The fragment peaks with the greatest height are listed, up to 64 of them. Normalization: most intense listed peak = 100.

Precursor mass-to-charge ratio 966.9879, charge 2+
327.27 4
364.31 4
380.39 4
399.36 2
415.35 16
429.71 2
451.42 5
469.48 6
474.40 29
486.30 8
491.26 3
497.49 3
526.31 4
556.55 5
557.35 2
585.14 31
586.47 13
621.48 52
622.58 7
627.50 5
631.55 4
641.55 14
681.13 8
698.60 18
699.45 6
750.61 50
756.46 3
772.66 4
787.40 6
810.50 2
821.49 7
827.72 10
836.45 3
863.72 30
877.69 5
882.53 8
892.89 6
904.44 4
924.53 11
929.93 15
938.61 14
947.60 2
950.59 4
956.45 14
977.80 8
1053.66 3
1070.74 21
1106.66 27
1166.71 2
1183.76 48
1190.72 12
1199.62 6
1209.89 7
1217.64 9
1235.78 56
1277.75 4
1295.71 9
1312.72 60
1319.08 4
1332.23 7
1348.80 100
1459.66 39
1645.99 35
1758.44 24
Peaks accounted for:
ion	m/z
y10+	1348.80
b12+	1312.72
y9+	1235.78
y4+	621.48
y5+	750.61
b11+	1183.76
b13+	1459.66
b14+	1645.99
b6+	585.14
y6+	863.72
y3+	474.40
y8+	1106.66
b10+	1070.74
b7+	698.60
b4+	415.35
b9+	956.45
b9-H2O+	938.61
b8+	827.72
b12-NH3+	1295.71
y9-H2O+	1217.64
y7+	977.80
b5+	486.30
y4+ isotope	622.58
b7+ isotope	699.45
b10-NH3+	1053.66
b8-NH3+	810.50
b11-NH3+	1166.71
Ranked matches:
#1 ADIDAVLEENLEFWLR, 99%
Molecular formula: C88H133N21O28; Calculated mass: 1931.9629 Da; Intensity explained: 75%; Order taken from the database: A1-D4, L15-R16

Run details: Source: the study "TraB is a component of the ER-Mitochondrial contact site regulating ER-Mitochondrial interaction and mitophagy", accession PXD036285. Species: Arabidopsis thaliana. Proteins were cut into peptides with trypsin. Acquired on LTQ Orbitrap Velos. Fragment m/z values are accurate only to about 0.5.